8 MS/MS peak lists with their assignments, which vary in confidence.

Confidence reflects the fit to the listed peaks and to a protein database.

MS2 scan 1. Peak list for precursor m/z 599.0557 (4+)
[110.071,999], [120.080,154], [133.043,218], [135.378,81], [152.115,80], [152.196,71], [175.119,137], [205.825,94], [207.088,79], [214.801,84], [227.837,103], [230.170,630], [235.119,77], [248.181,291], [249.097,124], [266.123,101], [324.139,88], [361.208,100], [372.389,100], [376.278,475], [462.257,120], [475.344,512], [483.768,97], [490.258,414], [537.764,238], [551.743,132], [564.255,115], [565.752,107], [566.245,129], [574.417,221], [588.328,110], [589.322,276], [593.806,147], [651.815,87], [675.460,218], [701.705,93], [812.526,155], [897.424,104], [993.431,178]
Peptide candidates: {"[+229.1629]-MEVC[+57.0215]EN[+0.9840]HQHWHTVVK[+229.1629]": "65%", "[+229.1629]-MEVC[+57.0215]ENHQHWHTVVK[+229.1629] with an M+1 precursor": "20%"}
Deamidation and a 13C precursor both add about 1 Da.
Fragment matches under the best match:
376.278 y1 +K[+229.1629]
475.344 y2 +V
574.417 y3 +V
675.460 y4 +T
812.526 y5 +H
361.208 b1 +[+229.1629]-M
490.258 b2 +E
589.322 b3 +V
993.431 b6 +C[+57.0215]EN[+0.9840]
565.752 b7²⁺ +H
462.257 a2
110.071 Imm-H
133.043 Imm-C(cam)
230.170 cleaved tag

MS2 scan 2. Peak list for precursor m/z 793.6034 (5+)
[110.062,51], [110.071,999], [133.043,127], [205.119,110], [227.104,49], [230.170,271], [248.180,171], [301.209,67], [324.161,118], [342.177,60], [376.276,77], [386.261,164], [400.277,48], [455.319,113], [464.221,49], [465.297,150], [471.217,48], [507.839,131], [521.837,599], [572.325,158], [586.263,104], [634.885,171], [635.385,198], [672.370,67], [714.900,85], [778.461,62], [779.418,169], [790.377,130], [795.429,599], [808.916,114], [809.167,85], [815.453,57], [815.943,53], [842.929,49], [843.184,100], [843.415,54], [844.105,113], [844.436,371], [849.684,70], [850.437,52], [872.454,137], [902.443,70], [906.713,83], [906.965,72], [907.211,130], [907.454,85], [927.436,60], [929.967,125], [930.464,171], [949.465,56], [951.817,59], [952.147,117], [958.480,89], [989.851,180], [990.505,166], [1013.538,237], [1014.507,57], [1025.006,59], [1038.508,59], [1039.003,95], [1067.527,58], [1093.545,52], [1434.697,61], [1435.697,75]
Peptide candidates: {"[+229.1629]-AVGDK[+229.1629]LPEC[+57.0215]EADDGC[+57.0215]PK[+229.1629]PPEIAHGYVEHSV": "99%"}
Fragment matches:
205.119 y2 +SV
342.177 y3 +H
471.217 y4 +E
790.377 y7 +GYV
927.436 y8 +H
464.221 y8²⁺
1434.697 y13
301.209 b1 +[+229.1629]-A
400.277 b2 +V
572.325 b4 +GD
465.297 b5²⁺ +K[+229.1629]
521.837 b6²⁺ +L
634.885 b8²⁺ +PE
714.900 b9²⁺ +C[+57.0215]
779.418 b10²⁺ +E
872.454 b12²⁺ +AD
929.967 b13²⁺ +D
958.480 b14²⁺ +G
1038.508 b15²⁺ +C[+57.0215]
844.105 b17³⁺ +PK[+229.1629]
951.817 b20³⁺ +PPE
324.161 y3-H2O
227.104 y4-H2O²⁺
1093.545 y10-H2O
949.465 b14-H2O²⁺
455.319 PK[+229.1629] internal
672.370 GC[+57.0215]PK[+229.1629] internal
110.071 Imm-H
133.043 Imm-C(cam)
230.170 cleaved tag
635.385 b8²⁺ iso1
930.464 b13²⁺ iso1
952.147 b20³⁺ iso1
1039.003 b15²⁺ iso1
1435.697 y13 iso1

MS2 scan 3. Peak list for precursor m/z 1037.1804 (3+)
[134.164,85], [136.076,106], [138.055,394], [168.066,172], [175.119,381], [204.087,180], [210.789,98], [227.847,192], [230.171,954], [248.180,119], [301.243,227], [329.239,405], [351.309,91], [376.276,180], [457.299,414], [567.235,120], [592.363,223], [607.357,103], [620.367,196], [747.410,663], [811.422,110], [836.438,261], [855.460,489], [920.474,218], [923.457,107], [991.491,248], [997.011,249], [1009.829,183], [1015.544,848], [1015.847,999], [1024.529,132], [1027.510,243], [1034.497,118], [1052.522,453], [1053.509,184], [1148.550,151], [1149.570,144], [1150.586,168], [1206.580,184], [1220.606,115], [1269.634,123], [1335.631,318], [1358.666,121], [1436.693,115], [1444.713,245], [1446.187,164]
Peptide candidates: {"[+229.1629]-VQYESSEPADFK[+229.1629]VDEDGM[+15.9949]VYAVR with an M+1 precursor": "99%"}
Fragment matches:
175.119 y1 +R
607.357 y5
811.422 y7 +GM[+15.9949]
329.239 b1 +[+229.1629]-V
457.299 b2 +Q
620.367 b3 +Y
836.438 b5 +ES
923.457 b6 +S
1052.522 b7 +E
1149.570 b8 +P
1220.606 b9 +A
1335.631 b10 +D
920.474 b12²⁺ +FK[+229.1629]
1027.510 b14²⁺ +VD
991.491 y9-CH4SO
1034.497 b7-H2O
301.243 a1
592.363 a3
136.076 Imm-Y
230.171 cleaved tag

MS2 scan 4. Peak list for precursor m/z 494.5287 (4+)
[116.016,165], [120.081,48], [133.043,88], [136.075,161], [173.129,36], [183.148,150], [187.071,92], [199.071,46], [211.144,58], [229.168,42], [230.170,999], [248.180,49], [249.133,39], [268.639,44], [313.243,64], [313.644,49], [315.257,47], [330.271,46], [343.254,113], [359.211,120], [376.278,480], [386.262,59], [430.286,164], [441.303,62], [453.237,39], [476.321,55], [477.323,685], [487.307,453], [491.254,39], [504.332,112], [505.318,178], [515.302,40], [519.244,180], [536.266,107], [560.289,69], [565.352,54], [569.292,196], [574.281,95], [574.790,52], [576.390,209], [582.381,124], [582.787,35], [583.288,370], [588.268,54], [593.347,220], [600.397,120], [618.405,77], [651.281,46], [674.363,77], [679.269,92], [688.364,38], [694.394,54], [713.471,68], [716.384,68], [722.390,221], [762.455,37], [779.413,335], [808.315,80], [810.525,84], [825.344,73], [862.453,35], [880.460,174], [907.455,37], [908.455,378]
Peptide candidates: {"[+229.1629]-EC[+57.0215]C[+57.0215]EK[+229.1629]PLLE[-18.0106]K[+229.1629]": "80%"}
Fragment matches:
376.278 y1 +K[+229.1629]
487.307 y2 +E[-18.0106]
600.397 y3 +L
713.471 y4 +L
810.525 y5 +P
359.211 b1 +[+229.1629]-E
519.244 b2 +C[+57.0215]
679.269 b3 +C[+57.0215]
808.315 b4 +E
583.288 b5²⁺ +K[+229.1629]
688.364 b7²⁺ +PL
582.381 y3-H2O
574.281 b5-H2O²⁺
491.254 a2
651.281 a3
133.043 Imm-C(cam)
230.170 cleaved tag

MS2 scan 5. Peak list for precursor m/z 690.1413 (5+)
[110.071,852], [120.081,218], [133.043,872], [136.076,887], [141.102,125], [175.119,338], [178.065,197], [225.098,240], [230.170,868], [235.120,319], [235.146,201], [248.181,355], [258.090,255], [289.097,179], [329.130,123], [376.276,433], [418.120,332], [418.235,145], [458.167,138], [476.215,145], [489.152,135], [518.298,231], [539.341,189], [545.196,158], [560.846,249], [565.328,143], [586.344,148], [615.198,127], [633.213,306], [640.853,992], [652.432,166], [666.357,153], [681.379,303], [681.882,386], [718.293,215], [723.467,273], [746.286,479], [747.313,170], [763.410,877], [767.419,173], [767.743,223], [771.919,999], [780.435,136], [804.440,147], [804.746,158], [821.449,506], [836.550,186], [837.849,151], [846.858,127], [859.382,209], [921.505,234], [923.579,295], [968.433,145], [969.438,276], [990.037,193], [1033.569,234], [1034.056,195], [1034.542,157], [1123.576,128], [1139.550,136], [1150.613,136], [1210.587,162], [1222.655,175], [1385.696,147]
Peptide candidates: {"C[+57.0215]PC[+57.0215]ASGLLC[+57.0215]QPHSHSLVYVC[+57.0215]K[+229.1629]PTFVGSR": "99%"}
Fragment matches:
175.119 y1 +R
418.235 y4 +VGS
666.357 y6 +TF
763.410 y7 +P
560.846 y8²⁺ +K[+229.1629]
640.853 y9²⁺ +C[+57.0215]
771.919 y11²⁺ +YV
821.449 y12²⁺ +V
921.505 y14²⁺ +SL
990.037 y15²⁺ +H
1033.569 y16²⁺ +S
1150.613 y18²⁺ +PH
767.419 y18³⁺
258.090 b2 +C[+57.0215]P
418.120 b3 +C[+57.0215]
489.152 b4 +A
633.213 b6 +SG
746.286 b7 +L
859.382 b8 +L
846.858 b15²⁺
681.379 y10-H2O²⁺
681.882 y10-NH3²⁺
615.198 b6-H2O
837.849 b15-H2O²⁺
133.043 a1
225.098 HS internal
235.120 PH internal
289.097 C[+57.0215]Q internal
329.130 PC[+57.0215]A internal
518.298 C[+57.0215]K[+229.1629] internal
110.071 Imm-H
120.081 Imm-F
136.076 Imm-Y
230.170 cleaved tag

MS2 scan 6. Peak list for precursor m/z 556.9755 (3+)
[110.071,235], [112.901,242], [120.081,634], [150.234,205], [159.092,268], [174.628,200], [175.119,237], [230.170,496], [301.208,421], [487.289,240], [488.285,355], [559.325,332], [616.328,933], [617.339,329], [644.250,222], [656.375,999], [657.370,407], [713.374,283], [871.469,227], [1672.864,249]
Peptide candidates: {"[+229.1629]-AWEPWLPAEALR with an M+1 precursor": "99%"}
Fragment matches:
175.119 y1 +R
488.285 y4 +EAL
559.325 y5 +A
656.375 y6 +P
301.208 b1 +[+229.1629]-A
487.289 b2 +W
616.328 b3 +E
713.374 b4 +P
159.092 Imm-W
230.170 cleaved tag

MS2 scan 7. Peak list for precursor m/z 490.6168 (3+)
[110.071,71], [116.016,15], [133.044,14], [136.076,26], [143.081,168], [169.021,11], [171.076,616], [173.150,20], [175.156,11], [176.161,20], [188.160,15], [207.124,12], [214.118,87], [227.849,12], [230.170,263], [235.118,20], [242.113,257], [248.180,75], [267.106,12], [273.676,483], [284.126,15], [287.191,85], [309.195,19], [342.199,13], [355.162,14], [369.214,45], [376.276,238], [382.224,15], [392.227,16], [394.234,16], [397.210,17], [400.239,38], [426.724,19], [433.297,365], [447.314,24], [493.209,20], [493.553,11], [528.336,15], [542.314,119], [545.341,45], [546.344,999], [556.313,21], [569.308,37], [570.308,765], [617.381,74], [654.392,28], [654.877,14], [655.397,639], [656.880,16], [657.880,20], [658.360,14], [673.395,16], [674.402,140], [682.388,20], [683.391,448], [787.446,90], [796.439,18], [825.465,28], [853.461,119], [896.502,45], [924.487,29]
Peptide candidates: {"[+229.1629]-GP[+15.9949]P[+15.9949]GIP[+15.9949]GAP[+15.9949]GK[+229.1629]": "75%"}
Fragment matches:
376.276 y1 +K[+229.1629]
433.297 y2 +G
546.344 y3 +P[+15.9949]
273.676 y3²⁺
617.381 y4 +A
309.195 y4²⁺
674.402 y5 +G
787.446 y6 +P[+15.9949]
287.191 b1 +[+229.1629]-G
400.239 b2 +P[+15.9949]
570.308 b4 +P[+15.9949]G
683.391 b5 +I
796.439 b6 +P[+15.9949]
853.461 b7 +G
528.336 y3-H2O
382.224 b2-H2O
542.314 a4
655.397 a5
825.465 a7
143.081 P[+15.9949]G-CO internal
171.076 P[+15.9949]G internal
242.113 P[+15.9949]GA internal
284.126 P[+15.9949]P[+15.9949]G internal
355.162 P[+15.9949]GAP[+15.9949] internal
397.210 P[+15.9949]P[+15.9949]GI internal
230.170 cleaved tag

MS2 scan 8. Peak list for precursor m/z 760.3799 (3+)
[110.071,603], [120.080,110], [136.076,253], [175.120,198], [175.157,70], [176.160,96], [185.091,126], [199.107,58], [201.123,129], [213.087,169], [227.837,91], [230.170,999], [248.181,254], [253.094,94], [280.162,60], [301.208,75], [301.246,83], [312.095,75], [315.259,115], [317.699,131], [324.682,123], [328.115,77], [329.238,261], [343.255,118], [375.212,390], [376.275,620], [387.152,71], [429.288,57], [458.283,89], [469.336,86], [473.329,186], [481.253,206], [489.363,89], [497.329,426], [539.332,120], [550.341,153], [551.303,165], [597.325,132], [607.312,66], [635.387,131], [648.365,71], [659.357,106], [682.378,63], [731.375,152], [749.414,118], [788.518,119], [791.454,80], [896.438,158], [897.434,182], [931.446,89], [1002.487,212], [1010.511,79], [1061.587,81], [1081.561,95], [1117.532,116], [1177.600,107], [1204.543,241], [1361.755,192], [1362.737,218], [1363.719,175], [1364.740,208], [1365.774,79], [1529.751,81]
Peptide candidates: {"[+229.1629]-VPAHDPDISDSLTYSFER with an M+1 precursor": "99%"}
Fragment matches:
175.120 y1 +R
1002.487 y8
1117.532 y9 +D
1204.543 y10 +S
329.238 b1 +[+229.1629]-V
497.329 b3 +PA
317.699 b4²⁺ +H
749.414 b5 +D
375.212 b5²⁺
481.253 b7²⁺ +PD
897.434 y7-H2O
301.246 a1
469.336 a3
328.115 DPD internal
110.071 Imm-H
120.080 Imm-F
136.076 Imm-Y
230.170 cleaved tag

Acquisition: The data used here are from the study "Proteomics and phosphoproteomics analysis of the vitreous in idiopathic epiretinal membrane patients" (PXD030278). Organism(s): Homo sapiens. The study characterizes the vitreous proteome and phosphoproteome of patients with idiopathic epiretinal membrane, compared with patients with idiopathic macular hole as controls, to find fibrosis-related biomarkers and therapeutic targets. Samples were TMT-labelled and pooled, with parallel reaction monitoring used for verification. The sample: material: vitreous humor. Digestion was done with trypsin. The fragmentation method was HCD, and the measurements were made on Orbitrap Exploris 480.